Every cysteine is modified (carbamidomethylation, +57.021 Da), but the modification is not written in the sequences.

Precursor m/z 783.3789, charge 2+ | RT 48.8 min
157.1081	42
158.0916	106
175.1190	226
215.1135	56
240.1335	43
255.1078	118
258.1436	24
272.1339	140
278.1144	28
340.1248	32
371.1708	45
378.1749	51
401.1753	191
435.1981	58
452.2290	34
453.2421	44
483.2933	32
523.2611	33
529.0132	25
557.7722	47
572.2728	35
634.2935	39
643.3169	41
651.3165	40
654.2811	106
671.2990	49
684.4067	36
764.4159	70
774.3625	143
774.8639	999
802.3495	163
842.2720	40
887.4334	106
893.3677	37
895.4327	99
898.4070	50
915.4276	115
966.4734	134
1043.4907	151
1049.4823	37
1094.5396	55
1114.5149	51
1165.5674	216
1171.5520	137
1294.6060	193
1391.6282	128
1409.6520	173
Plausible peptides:
1. RDEAQAMIQAGYGR: 0.99
Mods: none
Formula: C64H104N22O22S
Calculated monoisotopic mass: 1564.7416 Da
Precursor error: +1.0 ppm
Explained intensity: 91%
Bonds covered: 12 of 13
From protein: Complement C4 (LOC106612870, A0A1S3T028)
Protein's organism: Salmo salar
Residues the ladder does not order: Y12-G13
Assignments: 774.8639 is parent-17(2+); 175.1190 is y1; 1165.5674 is y11; 1294.6060 is y12; 401.1753 is b3; 1409.6520 is y13; 802.3495 is b7; 1043.4907 is b9; 774.3625 is parent-18(2+); 272.1339 is b2; 1171.5520 is b11; 966.4734 is y9; 1391.6282 is b13; 255.1078 is b2-17; 915.4276 is b8; 158.0916 is y1-17; 887.4334 is a8; 654.2811 is b6-17; 895.4327 is y8; 764.4159 is y7; 435.1981 is y4-17; 215.1135 is y2-17; 1094.5396 is y10; 378.1749 is y3-17; 1114.5149 is b10; 898.4070 is b8-17; 671.2990 is b6; 557.7722 is b10(2+); 157.1081 is y1-18; 643.3169 is a6; 651.3165 is y6; 634.2935 is y6-17; 452.2290 is y4; 523.2611 is y5; 278.1144 is internal-GYG

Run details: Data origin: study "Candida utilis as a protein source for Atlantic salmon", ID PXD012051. The sample was taken from Salmo salar. Protein cleavage by trypsin. Instrument: Q Exactive.